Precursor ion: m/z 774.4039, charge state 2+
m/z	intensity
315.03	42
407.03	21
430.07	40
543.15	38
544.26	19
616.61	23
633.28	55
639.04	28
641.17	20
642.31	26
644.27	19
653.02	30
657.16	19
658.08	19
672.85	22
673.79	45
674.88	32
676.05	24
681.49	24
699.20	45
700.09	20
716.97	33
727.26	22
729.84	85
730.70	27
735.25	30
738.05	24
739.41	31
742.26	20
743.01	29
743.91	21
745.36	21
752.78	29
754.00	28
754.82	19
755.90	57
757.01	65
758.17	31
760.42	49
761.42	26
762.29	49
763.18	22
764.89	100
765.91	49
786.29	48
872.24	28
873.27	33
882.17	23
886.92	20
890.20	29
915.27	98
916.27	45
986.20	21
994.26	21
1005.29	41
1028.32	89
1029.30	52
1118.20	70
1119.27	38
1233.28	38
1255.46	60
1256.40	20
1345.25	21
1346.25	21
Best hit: YENLLESGVIDPAK
Est. probability: 0.99
Next best: nothing close
Chemical formula: C69H110N16O24
Precursor error: +3.5 ppm
Backbone bonds with an ion: 10 of 13
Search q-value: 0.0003
Protein's organism: Ceratopteris richardii
Order taken from the database: Y1-E2, P12-K14
Ions assigned:
315.03	y3
430.07	y4
543.15	y5
642.31	y6
699.20	y7
786.29	y8
915.27	y9
1028.32	y10
1255.46	y12
407.03	b3
633.28	b5
762.29	b6
1005.29	b9
1233.28	b11
700.09	y7 isotope
763.18	b6 isotope
916.27	y9 isotope
1029.30	y10 isotope
1256.40	y12 isotope

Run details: Species: Ceratopteris richardii. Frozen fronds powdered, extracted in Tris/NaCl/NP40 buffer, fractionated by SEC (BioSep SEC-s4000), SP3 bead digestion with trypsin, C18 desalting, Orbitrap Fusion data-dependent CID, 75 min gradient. Digestion of the proteins employed trypsin. The instrument used was Orbitrap Fusion. MS2 resolution: low (0.5 m/z tolerance).